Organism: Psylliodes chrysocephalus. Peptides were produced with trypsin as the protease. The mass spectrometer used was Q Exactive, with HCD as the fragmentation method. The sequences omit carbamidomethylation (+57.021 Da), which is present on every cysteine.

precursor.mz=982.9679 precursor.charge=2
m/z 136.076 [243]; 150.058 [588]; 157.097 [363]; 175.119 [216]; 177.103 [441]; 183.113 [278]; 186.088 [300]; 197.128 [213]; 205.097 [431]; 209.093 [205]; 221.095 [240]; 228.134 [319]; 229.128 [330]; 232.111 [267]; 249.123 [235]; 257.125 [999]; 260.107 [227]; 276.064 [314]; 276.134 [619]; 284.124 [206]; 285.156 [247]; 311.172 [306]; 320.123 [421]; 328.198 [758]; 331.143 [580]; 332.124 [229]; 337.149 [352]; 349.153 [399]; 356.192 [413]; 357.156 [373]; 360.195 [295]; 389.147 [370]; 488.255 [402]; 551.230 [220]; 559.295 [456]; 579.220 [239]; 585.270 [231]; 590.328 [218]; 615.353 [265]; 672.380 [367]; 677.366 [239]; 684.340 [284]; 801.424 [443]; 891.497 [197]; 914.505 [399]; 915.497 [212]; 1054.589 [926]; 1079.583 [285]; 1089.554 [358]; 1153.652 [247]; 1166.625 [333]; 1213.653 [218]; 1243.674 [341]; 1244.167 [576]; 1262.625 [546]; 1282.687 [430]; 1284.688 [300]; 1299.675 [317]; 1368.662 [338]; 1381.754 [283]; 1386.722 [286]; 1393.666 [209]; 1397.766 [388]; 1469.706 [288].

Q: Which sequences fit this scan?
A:
1) GFDCVSPLLHELTFQAM [99%]

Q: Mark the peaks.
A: 150.058 is y1 | 177.103 is a2 | 205.097 is b2 | 221.095 is y2 | 320.123 is b3 | 331.143 is y3-H2O | 332.124 is y3-NH3 | 349.153 is y3 | 551.230 is a5 | 579.220 is b5 | 590.328 is internal PLLHE | 1299.675 is y11 | 1368.662 is b12 | 1469.706 is b13

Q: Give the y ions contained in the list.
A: y1, y2, y3 and y11.

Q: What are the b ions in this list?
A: b2, b3, b5, b12 and b13.

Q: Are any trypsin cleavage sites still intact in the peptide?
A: Missed cleavages: none.